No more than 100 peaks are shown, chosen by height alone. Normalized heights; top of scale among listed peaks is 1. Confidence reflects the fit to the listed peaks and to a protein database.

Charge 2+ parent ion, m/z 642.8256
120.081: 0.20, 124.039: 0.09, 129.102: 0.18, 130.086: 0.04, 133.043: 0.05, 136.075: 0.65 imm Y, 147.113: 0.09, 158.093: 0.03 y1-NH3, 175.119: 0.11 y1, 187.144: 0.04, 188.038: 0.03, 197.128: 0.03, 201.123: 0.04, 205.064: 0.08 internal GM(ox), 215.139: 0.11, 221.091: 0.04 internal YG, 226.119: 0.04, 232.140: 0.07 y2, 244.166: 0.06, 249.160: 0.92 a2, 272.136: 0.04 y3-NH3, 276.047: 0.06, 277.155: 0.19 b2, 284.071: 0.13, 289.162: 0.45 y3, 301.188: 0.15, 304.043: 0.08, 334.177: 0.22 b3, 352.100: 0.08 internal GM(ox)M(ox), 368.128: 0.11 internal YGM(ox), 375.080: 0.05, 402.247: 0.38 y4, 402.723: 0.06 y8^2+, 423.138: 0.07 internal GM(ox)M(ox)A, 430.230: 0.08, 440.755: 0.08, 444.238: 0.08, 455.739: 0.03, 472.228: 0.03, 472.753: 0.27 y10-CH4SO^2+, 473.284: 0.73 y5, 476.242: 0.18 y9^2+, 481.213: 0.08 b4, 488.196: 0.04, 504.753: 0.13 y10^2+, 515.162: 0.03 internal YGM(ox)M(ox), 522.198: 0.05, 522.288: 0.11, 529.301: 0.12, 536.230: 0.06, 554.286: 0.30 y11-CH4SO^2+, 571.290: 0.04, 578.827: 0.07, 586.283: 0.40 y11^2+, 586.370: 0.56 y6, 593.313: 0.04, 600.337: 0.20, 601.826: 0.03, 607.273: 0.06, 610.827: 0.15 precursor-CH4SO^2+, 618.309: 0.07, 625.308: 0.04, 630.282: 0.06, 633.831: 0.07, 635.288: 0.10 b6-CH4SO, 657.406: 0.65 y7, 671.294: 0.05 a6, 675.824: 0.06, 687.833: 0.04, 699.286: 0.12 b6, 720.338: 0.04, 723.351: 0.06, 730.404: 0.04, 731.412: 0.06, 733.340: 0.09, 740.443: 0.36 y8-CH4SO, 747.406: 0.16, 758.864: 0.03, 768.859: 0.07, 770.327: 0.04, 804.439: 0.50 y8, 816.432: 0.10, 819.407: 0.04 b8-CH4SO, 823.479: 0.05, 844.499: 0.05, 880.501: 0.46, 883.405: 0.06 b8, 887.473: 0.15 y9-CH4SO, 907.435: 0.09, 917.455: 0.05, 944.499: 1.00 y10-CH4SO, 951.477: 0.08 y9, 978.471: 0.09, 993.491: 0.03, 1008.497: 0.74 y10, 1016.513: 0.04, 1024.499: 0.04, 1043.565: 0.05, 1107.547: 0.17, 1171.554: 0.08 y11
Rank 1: IYGM(ox)M(ox)ALALGGR
Confidence: confident
Mods: oxidation on M4 and oxidation on M5 | Molecular formula: C55H93N15O16S2 | Calculated mass: 1283.6366 Da | Cleavages seen: 11 of 11 | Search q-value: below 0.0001 | Source protein: Histidine kinase/HSP90-like ATPase domain-containing protein (KIW84_022757, A0A9D4YFN9) | Species: Pisum sativum | Neutral mass: 1283.637 Da | Order not fixed by the main ion series: none

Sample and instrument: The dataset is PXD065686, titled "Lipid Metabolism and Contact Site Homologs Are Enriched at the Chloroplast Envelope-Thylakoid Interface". Organism: Lathyrus oleraceus. Conditions of this sample: material: chloroplast membrane fraction; extract: sucrose gradient membrane fraction, in-gel tryptic digest. Enzyme used for proteolysis: trypsin. Note that the instrument was Orbitrap Eclipse.